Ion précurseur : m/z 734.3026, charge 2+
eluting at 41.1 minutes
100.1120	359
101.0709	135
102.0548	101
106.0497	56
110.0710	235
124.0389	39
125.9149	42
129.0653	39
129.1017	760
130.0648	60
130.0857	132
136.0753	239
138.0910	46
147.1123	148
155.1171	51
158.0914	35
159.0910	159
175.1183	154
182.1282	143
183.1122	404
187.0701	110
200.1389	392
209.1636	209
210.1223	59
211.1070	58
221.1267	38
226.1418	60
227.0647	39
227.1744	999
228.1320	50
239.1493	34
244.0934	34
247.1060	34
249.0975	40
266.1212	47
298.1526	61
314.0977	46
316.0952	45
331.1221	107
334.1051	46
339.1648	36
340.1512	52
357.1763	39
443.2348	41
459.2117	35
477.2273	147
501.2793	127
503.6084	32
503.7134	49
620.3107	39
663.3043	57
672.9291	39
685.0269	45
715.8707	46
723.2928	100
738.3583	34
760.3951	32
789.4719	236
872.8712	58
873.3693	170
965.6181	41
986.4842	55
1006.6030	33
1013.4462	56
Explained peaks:
106.05 → y1 +S
477.23 → y4 +KQD
663.30 → y5 +W
228.13 → b2 +QV
357.18 → b3 +E
331.12 → y3-18
459.21 → y4-18
210.12 → b2-18
211.11 → b2-17
339.16 → b3-18
340.15 → b3-17
101.07 → a1
200.14 → a2
102.05 → Imm-E
159.09 → Imm-W
Likeliest peptide: QVEGM[Oxidation]EDWKQDS (fair)
Measured neutral mass: 1466.591 Da

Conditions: Species listed for the study: Mycobacterium tuberculosis and Homo sapiens. Proteins digested by filter-aided sample preparation (FASP) with trypsin; shotgun LC-MS/MS on an Ultimate 3000 nano-LC coupled to a Q Exactive mass spectrometer, data-dependent acquisition. The sample: extract: FASP tryptic digest. Digestion was done with trypsin. Instrument: Q Exactive, HCD.